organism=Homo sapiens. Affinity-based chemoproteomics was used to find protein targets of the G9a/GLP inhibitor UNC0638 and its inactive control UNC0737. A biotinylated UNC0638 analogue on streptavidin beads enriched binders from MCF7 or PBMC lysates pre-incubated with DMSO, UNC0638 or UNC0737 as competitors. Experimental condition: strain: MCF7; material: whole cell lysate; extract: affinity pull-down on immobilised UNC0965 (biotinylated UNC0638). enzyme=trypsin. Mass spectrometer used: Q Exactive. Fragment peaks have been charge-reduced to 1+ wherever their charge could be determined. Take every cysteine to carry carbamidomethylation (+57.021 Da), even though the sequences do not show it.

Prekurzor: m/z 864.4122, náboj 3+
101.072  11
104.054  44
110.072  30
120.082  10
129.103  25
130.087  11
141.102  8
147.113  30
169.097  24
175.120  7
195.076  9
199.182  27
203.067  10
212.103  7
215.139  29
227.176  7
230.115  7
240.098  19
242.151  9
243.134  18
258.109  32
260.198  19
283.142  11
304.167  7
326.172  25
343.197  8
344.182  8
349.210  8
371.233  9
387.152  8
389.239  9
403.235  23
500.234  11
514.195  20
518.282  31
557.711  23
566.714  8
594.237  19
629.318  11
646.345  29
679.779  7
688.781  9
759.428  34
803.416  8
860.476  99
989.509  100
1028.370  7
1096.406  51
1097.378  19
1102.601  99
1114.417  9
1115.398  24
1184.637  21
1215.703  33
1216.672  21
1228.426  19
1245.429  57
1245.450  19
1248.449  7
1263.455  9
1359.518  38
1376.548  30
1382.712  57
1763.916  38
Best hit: QESTTDHMDSMLLLETLQEELK
Confidence: almost certain
Other contenders: nothing close
Modifications: none; Error: +0.2 ppm; Explained intensity: 69%; Backbone bonds with an ion: 13 of 21; Species: Homo sapiens; Order not shown by the fragments: Q1-E2, S3-S10
Fragment annotation:
101.072: a(1)
104.054: imm. M
110.072: imm. H
129.103: y(1)-H2O
130.087: y(1)-NH3
147.113: y(1)
199.182: internal LL-CO
203.067: internal DS
215.139: internal TL
227.176: internal LL
230.115: a(2)
240.098: b(2)-H2O
242.151: internal LQ
243.134: internal LE
258.109: b(2)
260.198: y(2)
326.172: internal LET-H2O
343.197: internal TLQ
344.182: internal LET
371.233: y(3)-H2O
387.152: internal QEE
389.239: y(3)
500.234: internal LQEE
514.195: b(9)-H2O++
518.282: y(4)
557.711: b(10)-H2O++
566.714: b(10)++
629.318: y(5)-NH3
646.345: y(5)
679.779: b(12)-H2O++
688.781: b(12)++
759.428: y(6)
860.476: y(7)
989.509: y(8)
1028.370: b(9)-NH3
1102.601: y(9)
1114.417: b(10)-H2O
1115.398: b(10)-NH3
1245.450: b(11)-H2O
1263.455: b(11)
1359.518: b(12)-NH3
1376.548: b(12)